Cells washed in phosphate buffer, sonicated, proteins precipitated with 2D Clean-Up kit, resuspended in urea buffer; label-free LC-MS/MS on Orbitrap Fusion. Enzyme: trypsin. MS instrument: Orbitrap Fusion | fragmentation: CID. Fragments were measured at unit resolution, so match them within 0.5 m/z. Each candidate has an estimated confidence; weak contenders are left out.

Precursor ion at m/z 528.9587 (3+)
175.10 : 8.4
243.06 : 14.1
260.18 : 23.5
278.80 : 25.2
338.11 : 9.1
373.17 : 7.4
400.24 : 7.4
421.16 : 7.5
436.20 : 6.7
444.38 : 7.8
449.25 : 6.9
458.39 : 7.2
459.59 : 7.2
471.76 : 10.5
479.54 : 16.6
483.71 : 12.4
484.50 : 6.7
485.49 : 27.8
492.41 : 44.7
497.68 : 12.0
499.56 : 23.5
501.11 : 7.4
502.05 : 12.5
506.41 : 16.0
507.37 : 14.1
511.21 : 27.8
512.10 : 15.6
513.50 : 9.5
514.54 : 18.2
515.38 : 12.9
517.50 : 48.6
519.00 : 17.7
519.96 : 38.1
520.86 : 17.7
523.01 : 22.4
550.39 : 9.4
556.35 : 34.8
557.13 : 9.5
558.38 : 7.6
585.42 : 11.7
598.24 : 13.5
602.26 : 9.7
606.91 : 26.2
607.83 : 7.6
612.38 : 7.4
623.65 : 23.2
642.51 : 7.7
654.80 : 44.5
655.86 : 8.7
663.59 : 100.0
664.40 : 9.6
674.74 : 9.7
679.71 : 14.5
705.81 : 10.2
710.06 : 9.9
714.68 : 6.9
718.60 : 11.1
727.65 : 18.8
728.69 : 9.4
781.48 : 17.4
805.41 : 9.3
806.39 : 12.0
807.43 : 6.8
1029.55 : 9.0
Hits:
1. MQLNDLRSAPGARR (prob. 0.99)
Modified residues: none
Monoisotopic mass: 1583.8314 Da
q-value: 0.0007
Order not fixed by the main ion series: N4-D5, L6-A9, P10-R13
Peak labels:
  663.59 y12²⁺
  492.41 y9²⁺
  556.35 y5
  485.49 y13³⁺
  606.91 y11²⁺
  278.80 y5²⁺
  260.18 b2
  523.01 p-H2O³⁺
  727.65 y13²⁺
  506.41 b9-H2O²⁺
  243.06 b2-NH3
  705.81 b13²⁺
  602.26 b5
  1029.55 b9
  175.10 y1
  373.17 b3